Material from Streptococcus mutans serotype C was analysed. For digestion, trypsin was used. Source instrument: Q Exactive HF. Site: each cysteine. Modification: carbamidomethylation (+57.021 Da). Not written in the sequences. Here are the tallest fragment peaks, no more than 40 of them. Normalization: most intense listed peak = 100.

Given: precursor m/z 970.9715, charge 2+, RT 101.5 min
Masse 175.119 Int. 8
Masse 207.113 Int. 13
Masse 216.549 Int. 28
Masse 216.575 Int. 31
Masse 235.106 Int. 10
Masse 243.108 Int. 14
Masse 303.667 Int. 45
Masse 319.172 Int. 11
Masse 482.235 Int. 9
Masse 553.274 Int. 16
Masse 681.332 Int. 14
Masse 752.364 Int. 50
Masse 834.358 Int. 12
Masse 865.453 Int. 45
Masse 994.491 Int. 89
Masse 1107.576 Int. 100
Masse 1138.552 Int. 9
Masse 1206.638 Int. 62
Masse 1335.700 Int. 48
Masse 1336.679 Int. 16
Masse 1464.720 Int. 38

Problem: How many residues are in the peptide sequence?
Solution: 17 amino acid residues.

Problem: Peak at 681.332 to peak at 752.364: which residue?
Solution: Gap: 71.032 | Match: alanine (A) | Residue mass: 71.037

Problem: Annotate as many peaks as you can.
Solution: 1107.576 y10, 994.491 y9, 1206.638 y11, 752.364 y7, 1335.700 y12, 865.453 y8, 1464.720 y13, 553.274 y5, 243.108 internal NQ, 681.332 y6, 207.113 a2, 834.358 b7, 319.172 y3, 235.106 b2, 482.235 y4, 175.119 y1

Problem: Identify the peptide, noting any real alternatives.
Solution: SFNQEEVIELAQAYSGR
Confidence: high
Alternative assignments: nothing close

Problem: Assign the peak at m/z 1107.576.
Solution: m/z 1107.576, ion y10, the last 10 residues (IELAQAYSGR), charge 1+.

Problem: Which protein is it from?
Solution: Cystathionine beta-lyase (IGS65_001295, A0AAX1K315), residues 178 to 194.